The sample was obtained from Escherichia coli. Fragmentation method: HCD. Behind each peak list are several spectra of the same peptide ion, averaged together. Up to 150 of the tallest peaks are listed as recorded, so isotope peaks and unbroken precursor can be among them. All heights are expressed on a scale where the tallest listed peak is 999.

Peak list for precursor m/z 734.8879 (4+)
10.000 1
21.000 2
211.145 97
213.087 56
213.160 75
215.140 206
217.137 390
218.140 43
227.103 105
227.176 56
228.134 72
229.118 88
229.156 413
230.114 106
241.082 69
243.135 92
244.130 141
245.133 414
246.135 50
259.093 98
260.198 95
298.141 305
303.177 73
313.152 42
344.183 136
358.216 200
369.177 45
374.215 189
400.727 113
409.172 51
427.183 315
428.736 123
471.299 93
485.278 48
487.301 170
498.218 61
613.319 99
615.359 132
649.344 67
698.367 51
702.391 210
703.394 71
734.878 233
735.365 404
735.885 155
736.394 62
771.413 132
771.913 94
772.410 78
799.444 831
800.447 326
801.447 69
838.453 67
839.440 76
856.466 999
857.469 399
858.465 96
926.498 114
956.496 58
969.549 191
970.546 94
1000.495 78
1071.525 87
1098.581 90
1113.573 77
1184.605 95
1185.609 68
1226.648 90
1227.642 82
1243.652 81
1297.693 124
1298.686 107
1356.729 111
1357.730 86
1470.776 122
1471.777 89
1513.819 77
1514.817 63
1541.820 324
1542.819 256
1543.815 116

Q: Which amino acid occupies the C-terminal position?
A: Arginine (R)

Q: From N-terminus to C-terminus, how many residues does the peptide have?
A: 26 residues.

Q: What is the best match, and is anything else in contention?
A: LMIIDWVRDTINAPAEELGPSQLAQR
P(correct): 99%
Competing matches: none

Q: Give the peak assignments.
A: int(TI) (215.140), a(2) (217.137), a(2) isotope (218.140), int(II) (227.176), int(IN) (228.134), int(ID) (229.118), int(EE-H2O) (241.082), int(EL) (243.135), b(2) (245.133), b(2) isotope (246.135), int(EE) (259.093), int(PAE) (298.141), y(2) (303.177), int(PSQ) (313.152), b(3) (358.216), int(APAE) (369.177), y(3) (374.215), int(PAEE) (427.183), y(8)^2+ (428.736), b(4) (471.299), y(9)^2+ (485.278), y(4) (487.301), b(10)-H2O^2+ (613.319), y(5) (615.359), y(13)^2+ (698.367), y(6) (702.391), y(6) isotope (703.394), b(13)^2+ (771.413), b(13)^2+ isotope (771.913), b(13)^2+ 2nd isotope (772.410), y(7) (799.444), y(7) isotope (800.447), y(7) 2nd isotope (801.447), y(8)-H2O (838.453), y(8)-NH3 (839.440), y(8) (856.466), y(8) isotope (857.469), y(8) 2nd isotope (858.465), y(9) (969.549), y(9) isotope (970.546), b(10) (1243.652), b(11) (1356.729), b(11) isotope (1357.730), b(12) (1470.776), b(12) isotope (1471.777), a(13) (1513.819), a(13) isotope (1514.817), b(13) (1541.820), b(13) isotope (1542.819), b(13) 2nd isotope (1543.815)

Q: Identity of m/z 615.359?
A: The peak at m/z 615.359 is assigned to y(5), which represents the last 5 residues (QLAQR), charge 1+.

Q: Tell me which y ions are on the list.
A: y2, y3, y4, y5, y6, y7, y8, y9 and y13.

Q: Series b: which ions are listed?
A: b2, b3, b4, b10, b11, b12 and b13.

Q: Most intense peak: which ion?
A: The ion y(8) accounts for m/z 856.466: the last 8 residues (GPSQLAQR), charge 1+.